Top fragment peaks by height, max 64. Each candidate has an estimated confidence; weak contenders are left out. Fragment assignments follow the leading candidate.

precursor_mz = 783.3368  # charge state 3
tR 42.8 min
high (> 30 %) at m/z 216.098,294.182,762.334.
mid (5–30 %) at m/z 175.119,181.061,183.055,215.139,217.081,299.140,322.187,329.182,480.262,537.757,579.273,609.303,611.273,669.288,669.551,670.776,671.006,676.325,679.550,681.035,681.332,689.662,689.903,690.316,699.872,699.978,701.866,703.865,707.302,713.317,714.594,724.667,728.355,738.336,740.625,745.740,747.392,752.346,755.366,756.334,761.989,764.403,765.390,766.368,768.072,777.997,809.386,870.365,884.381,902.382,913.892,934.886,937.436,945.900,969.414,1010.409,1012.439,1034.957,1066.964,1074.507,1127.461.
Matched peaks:
294.182,y2
480.262,y3
609.303,y4
738.336,y5
809.386,y6
937.436,y7
1074.507,y8
537.757,y8 2+
611.273,y9 2+
902.382,y14 2+
945.900,y15 2+
1010.409,y16 2+
1066.964,y17 2+
216.098,b2
329.182,b3
884.381,b8
1012.439,b9
1127.461,b10
870.365,b15 2+
934.886,b16 2+
579.273,y9-CH4SO 2+
913.892,y15-CH4SO 2+
1034.957,y17-CH4SO 2+
217.081,int ES
Ranked matches:
1. SQLESHSDQN[Deamidated]M[Oxidation]HQAEEWFK (95%)
Chemical formula: C99H142N28O37S | Theoretical neutral mass: 2346.9811 Da | Precursor error: +3.2 ppm | Share of listed intensity explained: 45% | Protein match: Neurofilament medium polypeptide (NEFM, P07197) | Residues: 275-293 | Species: Homo sapiens | Neutral mass: 2346.989 Da | Order taken from the database: S1-Q2, H6-D8, F18-K19

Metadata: The study's record names Homo sapiens and Mus musculus. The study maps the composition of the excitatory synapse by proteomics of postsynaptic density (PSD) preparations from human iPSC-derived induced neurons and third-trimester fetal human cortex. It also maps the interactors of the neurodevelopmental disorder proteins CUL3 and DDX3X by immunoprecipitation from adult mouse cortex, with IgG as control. Protease: trypsin. Measured on Q Exactive (HCD).